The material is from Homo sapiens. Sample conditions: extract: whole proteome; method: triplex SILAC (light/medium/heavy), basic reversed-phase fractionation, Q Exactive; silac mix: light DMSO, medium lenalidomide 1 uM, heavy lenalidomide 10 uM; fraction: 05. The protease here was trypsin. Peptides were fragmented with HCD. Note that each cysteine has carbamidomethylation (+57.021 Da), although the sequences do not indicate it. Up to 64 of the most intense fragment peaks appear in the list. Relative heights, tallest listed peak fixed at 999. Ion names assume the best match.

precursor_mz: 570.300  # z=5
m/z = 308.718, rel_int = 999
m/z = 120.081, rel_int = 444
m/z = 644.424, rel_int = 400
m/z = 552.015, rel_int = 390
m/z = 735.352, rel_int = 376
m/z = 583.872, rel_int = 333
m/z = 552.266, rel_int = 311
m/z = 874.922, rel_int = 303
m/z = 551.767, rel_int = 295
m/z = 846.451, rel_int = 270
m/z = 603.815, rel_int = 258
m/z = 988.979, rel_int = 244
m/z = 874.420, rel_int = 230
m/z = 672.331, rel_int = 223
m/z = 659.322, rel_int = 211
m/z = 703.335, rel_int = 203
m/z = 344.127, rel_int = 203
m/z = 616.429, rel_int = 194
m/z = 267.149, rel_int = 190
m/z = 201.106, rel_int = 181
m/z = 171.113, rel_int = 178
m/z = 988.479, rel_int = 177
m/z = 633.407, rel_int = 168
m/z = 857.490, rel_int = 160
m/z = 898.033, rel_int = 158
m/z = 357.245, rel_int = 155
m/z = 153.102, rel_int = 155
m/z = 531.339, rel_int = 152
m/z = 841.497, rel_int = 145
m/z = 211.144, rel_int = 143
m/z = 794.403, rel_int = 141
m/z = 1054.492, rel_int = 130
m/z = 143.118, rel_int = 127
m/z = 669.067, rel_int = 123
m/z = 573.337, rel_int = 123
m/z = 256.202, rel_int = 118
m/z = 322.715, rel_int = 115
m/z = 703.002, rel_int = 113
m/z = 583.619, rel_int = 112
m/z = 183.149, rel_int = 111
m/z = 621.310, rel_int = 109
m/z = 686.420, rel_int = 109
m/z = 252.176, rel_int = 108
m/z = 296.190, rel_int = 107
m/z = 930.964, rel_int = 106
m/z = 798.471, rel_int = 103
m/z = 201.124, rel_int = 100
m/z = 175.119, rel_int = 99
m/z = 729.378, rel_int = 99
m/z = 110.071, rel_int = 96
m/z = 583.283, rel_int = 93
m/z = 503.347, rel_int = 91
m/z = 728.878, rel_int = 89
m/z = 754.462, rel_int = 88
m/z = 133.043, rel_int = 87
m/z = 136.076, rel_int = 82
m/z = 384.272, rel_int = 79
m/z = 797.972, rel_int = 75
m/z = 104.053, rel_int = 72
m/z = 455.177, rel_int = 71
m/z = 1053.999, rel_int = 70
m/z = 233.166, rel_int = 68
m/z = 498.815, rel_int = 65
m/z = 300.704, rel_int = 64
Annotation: 175.119 (y1), 296.190 (y4(2+)), 603.815 (y10(2+)), 794.403 (y13(2+)), 874.420 (y14(2+)), 583.283 (y14(3+)), 930.964 (y15(2+)), 988.479 (y16(2+)), 659.322 (y16(3+)), 1053.999 (y17(2+)), 703.002 (y17(3+)), 735.352 (y18(3+)), 384.272 (b3), 531.339 (b4), 644.424 (b5), 322.715 (b5(2+)), 503.347 (a4), 616.429 (a5), 344.127 (internal PMD), 104.053 (immonium M), 110.071 (immonium H), 120.081 (immonium F), 133.043 (immonium C(cam)), 583.619 (y14(3+) iso1), 703.335 (y17(3+) iso1), 874.922 (y14(2+) iso1), 988.979 (y16(2+) iso1), 1054.492 (y17(2+) iso1)
Proposed peptide: RKVFLPMDICMLHGVSQEDFLRR
Confidence: 0.99
PTMs: only the fixed ones | Backbone bonds with an ion: 11 of 22 | Protein match: NADH dehydrogenase (ubiquinone) complex I, assembly factor 6 (NDUFAF6, Q330K2) | Protein's organism: Homo sapiens | Precursor neutral mass: 2846.464 Da